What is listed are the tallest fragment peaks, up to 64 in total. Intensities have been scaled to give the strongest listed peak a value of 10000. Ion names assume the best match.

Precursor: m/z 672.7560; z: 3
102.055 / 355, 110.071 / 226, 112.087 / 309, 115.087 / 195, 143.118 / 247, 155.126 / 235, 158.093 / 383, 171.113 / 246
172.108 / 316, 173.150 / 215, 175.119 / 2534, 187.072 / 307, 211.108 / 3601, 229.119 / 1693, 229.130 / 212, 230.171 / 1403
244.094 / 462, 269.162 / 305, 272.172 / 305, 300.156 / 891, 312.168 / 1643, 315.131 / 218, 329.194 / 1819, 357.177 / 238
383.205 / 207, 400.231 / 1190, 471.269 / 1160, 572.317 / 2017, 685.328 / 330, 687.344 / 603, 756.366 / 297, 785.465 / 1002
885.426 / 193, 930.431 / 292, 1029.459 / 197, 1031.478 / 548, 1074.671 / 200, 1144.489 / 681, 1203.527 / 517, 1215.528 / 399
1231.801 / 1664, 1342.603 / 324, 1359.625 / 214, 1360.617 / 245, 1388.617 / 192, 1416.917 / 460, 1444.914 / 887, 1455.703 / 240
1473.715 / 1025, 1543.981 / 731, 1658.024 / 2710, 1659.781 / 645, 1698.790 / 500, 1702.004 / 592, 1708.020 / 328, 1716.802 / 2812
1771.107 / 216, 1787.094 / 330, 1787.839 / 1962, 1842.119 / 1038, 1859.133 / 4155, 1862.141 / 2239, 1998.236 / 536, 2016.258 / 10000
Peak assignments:
175.119	y1 +R
785.465	y7
1231.801	b5
1444.914	b7 +NV
1543.981	b8 +V
1658.024	b9 +N
1771.107	b10 +I
158.093	y1-NH3
229.130	y2-NH3
1416.917	a7
2016.258	prec
112.087	imm R-NH3
230.171	whole tag
Shortlist:
#1 [TMT6plex]-TK[TMT6plex]K[TMT6plex]ADNVVNIAR (0.99)
Elemental formula: C80[13C]12H161N22[15N]3O24; Theoretical neutral mass: 2015.2460 Da; Mass error: +0.1 ppm; Intensity explained: 36%; Protein match: Nuclear pore complex protein Nup205 (NUP205, Q92621); Protein positions: 890-901; Measured neutral mass: 2015.246 Da

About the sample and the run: Organism(s): Homo sapiens. Recorded for this sample: strain: iPSC line with NKX2-1 GFP and SFTPC tdTomato reporters; material: iPSC-derived alveolar epithelial type 2 cells; genotype: doxycycline-inducible KRAS G12D in AAVS1; extract: whole proteome; tmt mix: doxycycline vs vehicle. Proteins were proteolysed with trypsin. Recorded on Q Exactive HF-X. Peaks come from MaxQuant's processed lists, in which most multiply charged fragments are given as 1+.